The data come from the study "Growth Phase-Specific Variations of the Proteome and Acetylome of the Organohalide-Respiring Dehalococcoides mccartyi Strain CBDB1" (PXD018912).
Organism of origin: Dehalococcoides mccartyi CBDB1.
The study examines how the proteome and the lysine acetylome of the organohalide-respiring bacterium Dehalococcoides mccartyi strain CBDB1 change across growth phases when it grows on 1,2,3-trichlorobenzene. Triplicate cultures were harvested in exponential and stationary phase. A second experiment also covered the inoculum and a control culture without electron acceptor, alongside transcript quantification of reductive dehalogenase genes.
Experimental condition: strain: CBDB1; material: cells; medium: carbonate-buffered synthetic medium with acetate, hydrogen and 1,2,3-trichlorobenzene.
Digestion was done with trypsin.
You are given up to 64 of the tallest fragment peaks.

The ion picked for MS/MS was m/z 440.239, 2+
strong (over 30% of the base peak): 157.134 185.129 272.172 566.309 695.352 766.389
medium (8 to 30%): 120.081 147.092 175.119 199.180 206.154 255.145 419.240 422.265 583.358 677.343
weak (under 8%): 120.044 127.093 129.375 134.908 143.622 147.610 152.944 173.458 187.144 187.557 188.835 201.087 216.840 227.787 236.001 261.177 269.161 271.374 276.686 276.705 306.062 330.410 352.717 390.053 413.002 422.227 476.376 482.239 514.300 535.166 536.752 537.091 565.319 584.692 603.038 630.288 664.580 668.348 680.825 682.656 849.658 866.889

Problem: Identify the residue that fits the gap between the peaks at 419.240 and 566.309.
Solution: The gap equals 147.069 and corresponds to phenylalanine (F), which has a residue mass of 147.068.

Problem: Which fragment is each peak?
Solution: y1 (175.119) | y2 (272.172) | y3 (419.240) | y4 (566.309) | y5 (695.352) | y6 (766.389) | b2 (185.129) | y2-NH3 (255.145) | y5-H2O (677.343) | a2 (157.134) | internal AE (201.087) | imm. F (120.081)

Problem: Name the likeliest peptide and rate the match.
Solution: LAEFFPR
Probability correct: 99%

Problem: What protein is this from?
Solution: DegV family protein (degV, A0A916KLX6), residues 245 to 251.